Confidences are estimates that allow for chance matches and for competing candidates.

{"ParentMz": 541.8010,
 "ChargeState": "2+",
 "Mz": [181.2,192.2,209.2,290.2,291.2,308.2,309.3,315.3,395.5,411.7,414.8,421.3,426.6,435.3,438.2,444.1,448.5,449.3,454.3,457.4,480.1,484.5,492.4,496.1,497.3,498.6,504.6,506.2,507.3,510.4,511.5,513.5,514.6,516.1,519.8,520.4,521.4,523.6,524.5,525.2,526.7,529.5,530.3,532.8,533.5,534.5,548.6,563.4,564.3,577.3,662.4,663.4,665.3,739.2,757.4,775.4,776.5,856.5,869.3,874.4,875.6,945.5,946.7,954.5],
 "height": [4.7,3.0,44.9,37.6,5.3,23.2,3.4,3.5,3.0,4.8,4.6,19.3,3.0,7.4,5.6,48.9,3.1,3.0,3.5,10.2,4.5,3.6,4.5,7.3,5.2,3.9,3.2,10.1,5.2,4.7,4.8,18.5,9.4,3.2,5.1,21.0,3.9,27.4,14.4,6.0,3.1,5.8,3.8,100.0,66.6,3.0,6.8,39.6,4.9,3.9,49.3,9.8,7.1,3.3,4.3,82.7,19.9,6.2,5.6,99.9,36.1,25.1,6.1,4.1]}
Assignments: y6 = 506.2; y7 = 563.4; y8 = 662.4; y9 = 775.4; y10 = 874.4; y11 = 945.5; b2 = 209.2; b3 = 308.2; b4 = 421.3; b5 = 520.4; b6 = 577.3; y9-H2O = 757.4; y10-H2O = 856.5; b3-H2O = 290.2; a2 = 181.2; a5 = 492.4; precursor-H2O++ = 532.8; b5 13C = 521.4; y7 13C = 564.3; y8 13C = 663.4; y9 13C = 776.5; y10 13C = 875.6; y11 13C = 946.7
Possible sequences:
1) HAVIVGGTGSGK - almost certain
PTMs: none | Molecular formula: C46H79N15O15 | Precursor error: -0.5 ppm | Explained intensity: 65% | Precursor neutral mass: 1081.587 Da | Order taken from the database: G7-K12

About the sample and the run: Species listed for the study: Bathymodiolus thermophilus and Bathymodiolus azoricus. Conditions of this sample: material: gill tissue. The peptides come from proteins digested with trypsin. Fragments were measured at unit resolution, so match them within 0.5 m/z.